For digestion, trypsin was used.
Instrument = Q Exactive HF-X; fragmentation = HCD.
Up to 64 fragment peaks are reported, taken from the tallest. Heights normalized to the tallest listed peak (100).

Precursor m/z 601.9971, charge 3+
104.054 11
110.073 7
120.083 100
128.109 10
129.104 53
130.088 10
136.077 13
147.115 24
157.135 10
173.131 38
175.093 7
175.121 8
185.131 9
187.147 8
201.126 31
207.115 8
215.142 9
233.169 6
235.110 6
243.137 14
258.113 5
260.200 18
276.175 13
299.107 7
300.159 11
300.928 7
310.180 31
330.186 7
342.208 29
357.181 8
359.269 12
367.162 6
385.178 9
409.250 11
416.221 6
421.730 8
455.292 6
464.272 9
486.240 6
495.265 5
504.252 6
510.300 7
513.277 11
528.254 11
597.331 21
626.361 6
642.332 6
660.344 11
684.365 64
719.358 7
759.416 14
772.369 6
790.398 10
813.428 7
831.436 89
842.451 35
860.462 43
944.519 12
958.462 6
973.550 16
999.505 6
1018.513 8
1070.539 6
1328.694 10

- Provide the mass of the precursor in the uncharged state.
  1802.969 Da, found by subtracting 1.00728 from the m/z and multiplying the difference by 3.

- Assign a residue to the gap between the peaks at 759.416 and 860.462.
  The separation is 101.046, consistent with threonine (T) at residue mass 101.048.

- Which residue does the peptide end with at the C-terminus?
  Lysine, i.e. K.

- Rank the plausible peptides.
  - VTFKPDATIFSSTVYK (confidence 99%)

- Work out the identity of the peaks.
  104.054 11 unknown
110.073 7 unknown
120.083 100 Imm-F
128.109 10 unknown
129.104 53 y1-H2O
130.088 10 y1-NH3
136.077 13 Imm-Y
147.115 24 y1
157.135 10 unknown
173.131 38 a2
175.093 7 unknown
175.121 8 unknown
185.131 9 unknown
187.147 8 int. TI-CO
201.126 31 b2
207.115 8 int. FS-CO
215.142 9 int. TI
233.169 6 unknown
235.110 6 int. FS
243.137 14 unknown
258.113 5 unknown
260.200 18 unknown
276.175 13 int. FK
299.107 7 unknown
300.159 11 unknown
300.928 7 unknown
310.180 31 y2
330.186 7 b3-H2O
342.208 29 unknown
357.181 8 unknown
359.269 12 unknown
367.162 6 unknown
385.178 9 int. PDAT
409.250 11 y3
416.221 6 y7 2+
421.730 8 b8-H2O 2+
455.292 6 unknown
464.272 9 unknown
486.240 6 unknown
495.265 5 unknown
504.252 6 unknown
510.300 7 y4
513.277 11 unknown
528.254 11 unknown
597.331 21 y5
626.361 6 unknown
642.332 6 unknown
660.344 11 unknown
684.365 64 y6
719.358 7 unknown
759.416 14 b7
772.369 6 unknown
790.398 10 unknown
813.428 7 y7-H2O
831.436 89 y7
842.451 35 b8-H2O
860.462 43 b8
944.519 12 y8
958.462 6 unknown
973.550 16 b9
999.505 6 unknown
1018.513 8 unknown
1070.539 6 unknown
1328.694 10 y12
Further peaks fit a co-eluting peptide: ALDLANAMEVR, charge 2, m/z 601.82; its peaks: y1 175.121, b2 185.131, b3 300.159, y6 719.358, y7 790.398, y9 1018.513